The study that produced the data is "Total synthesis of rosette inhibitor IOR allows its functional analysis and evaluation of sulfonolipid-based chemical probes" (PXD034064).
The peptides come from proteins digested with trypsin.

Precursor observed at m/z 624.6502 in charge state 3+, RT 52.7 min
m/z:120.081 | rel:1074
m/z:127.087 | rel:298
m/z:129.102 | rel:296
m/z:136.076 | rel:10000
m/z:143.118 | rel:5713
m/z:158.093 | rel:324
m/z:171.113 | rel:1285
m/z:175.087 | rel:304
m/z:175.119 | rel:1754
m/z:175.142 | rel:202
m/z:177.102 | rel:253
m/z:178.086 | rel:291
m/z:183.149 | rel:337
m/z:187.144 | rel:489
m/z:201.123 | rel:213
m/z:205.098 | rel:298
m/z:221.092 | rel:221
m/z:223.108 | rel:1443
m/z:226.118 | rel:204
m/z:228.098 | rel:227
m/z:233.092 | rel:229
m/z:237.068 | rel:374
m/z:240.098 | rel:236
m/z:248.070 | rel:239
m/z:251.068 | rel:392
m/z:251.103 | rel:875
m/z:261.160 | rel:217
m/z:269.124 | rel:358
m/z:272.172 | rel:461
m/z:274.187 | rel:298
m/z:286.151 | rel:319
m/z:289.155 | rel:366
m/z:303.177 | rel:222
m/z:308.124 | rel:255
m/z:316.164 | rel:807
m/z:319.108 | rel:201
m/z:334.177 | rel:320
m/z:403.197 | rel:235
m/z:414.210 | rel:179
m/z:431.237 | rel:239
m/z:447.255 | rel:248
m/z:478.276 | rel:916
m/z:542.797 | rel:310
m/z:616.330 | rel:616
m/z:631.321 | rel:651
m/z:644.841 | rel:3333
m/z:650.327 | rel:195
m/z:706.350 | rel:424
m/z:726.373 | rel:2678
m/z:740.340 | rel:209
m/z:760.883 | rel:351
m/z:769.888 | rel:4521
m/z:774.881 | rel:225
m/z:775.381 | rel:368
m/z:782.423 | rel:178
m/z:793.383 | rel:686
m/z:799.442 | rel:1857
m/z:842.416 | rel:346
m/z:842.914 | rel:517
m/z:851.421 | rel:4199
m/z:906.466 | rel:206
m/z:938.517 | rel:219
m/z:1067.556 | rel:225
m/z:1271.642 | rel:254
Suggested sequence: GIYSYGFERPSAIQQR 99%
Precursor error: -2.0 ppm | Explained intensity: 83% | Bond coverage: 11 of 15 | Protein match: RNA helicase (PTSG_07865, F2UGJ8) | Location: 50-65 | Precursor neutral mass: 1870.929 Da | Order not fixed by the main ion series: G1-I2, P10-I13
Ion assignments: 175.119: y1, 303.177: y2, 431.237: y3, 799.442: y7, 478.276: y8++, 542.797: y9++, 616.330: y10++, 644.841: y11++, 726.373: y12++, 769.888: y13++, 851.421: y14++, 171.113: b2, 334.177: b3, 158.093: y1-NH3, 286.151: y2-NH3, 414.210: y3-NH3, 938.517: y8-NH3, 1067.556: y9-NH3, 1271.642: y11-NH3, 760.883: y13-H2O++, 842.416: y14-H2O++, 842.914: y14-NH3++, 316.164: b3-H2O, 403.197: b4-H2O, 143.118: a2, 177.102: int. GF-CO, 205.098: int. GF, 221.092: int. YG, 223.108: int. YS-CO, 233.092: int. YS-H2O, 251.103: int. YS, 308.124: int. SYG, 120.081: F immonium, 136.076: Y immonium